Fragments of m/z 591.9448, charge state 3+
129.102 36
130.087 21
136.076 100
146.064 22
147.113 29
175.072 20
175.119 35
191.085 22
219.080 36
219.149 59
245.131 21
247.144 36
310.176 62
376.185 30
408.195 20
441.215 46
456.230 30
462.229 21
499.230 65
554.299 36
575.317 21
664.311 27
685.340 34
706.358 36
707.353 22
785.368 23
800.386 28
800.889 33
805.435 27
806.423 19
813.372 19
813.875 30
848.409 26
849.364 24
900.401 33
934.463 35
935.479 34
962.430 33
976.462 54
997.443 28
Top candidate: [+43.0058]-MSGKHDVGAYMLMYK (confident)
Modified residues: carbamylation on the N-terminus | Formula: C77H120N20O22S3 | Calculated monoisotopic mass: 1772.8048 Da | Mass error: +4.4 ppm | Source protein: DNA-dependent protein kinase catalytic subunit (PRKDC, P78527) | Location: 3846-3860 | Taxon: Homo sapiens | Neutral mass: 1772.813 Da
Peak assignments: {"y1-18": 129.102, "y1-17": 130.087, "immonium Y": 136.076, "y1": 147.113, "y2": 310.176, "internal-YML": 408.195, "y3": 441.215, "y4": 554.299, "y11^2+": 664.311, "y5": 685.340, "y14^2+": 800.386, "y14^2+ isotope": 800.889, "y6": 848.409, "y8": 976.462}

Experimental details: Derived from Homo sapiens. The sample: strain: LoVo. Proteins were digested with trypsin. MS2 fragmentation method: HCD.